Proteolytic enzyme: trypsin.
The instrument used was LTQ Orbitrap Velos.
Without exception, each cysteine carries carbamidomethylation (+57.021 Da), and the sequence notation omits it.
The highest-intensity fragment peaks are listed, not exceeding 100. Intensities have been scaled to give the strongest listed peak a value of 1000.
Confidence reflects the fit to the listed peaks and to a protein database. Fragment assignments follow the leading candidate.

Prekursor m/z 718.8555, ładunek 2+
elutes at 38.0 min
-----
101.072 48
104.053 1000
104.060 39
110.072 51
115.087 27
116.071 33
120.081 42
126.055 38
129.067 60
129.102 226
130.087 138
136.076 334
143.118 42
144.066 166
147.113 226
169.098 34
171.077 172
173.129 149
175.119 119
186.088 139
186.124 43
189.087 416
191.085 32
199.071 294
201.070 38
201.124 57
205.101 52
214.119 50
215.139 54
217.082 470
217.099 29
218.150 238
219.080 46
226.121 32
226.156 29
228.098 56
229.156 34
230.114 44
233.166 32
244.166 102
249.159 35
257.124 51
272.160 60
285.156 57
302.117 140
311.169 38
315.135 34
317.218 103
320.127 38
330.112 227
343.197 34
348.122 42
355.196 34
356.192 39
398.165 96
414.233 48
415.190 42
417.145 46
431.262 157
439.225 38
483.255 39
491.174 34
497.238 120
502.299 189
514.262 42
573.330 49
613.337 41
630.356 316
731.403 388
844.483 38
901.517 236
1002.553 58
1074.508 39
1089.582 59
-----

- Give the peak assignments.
  147.113 y1, 218.150 y2, 317.218 y3, 431.262 y4, 502.299 y5, 573.330 y6, 630.356 y7, 731.403 y8, 844.483 y9, 901.517 y10, 1002.553 y11, 1089.582 y12, 217.082 b2, 348.122 b3, 129.102 y1-H2O, 130.087 y1-NH3, 201.124 y2-NH3, 414.233 y4-NH3, 613.337 y7-NH3, 199.071 b2-H2O, 330.112 b3-H2O, 417.145 b4-H2O, 189.087 a2, 320.127 a3, 101.072 internal GA-CO, 129.067 internal GA, 186.088 internal AN, 186.124 internal NV-CO, 191.085 internal MS-CO, 201.070 internal MS-H2O, 214.119 internal NV, 215.139 internal LT, 219.080 internal MS, 230.114 internal TGA, 257.124 internal AAN, 272.160 internal TGL, 285.156 internal ANV, 343.197 internal LTGA, 356.192 internal AANV, 104.053 imm(M)

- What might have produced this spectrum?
  DTMSTGLTGAANVAK, probability 99%

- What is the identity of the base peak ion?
  m/z: 104.053 | Ion: imm(M) | Description: the immonium ion of methionine

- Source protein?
  Perilipin-4 (PLIN4, Q96Q06), residues 401 to 415.

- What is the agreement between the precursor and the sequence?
  That is an error of -0.9 ppm, since the calculated m/z is 718.8561.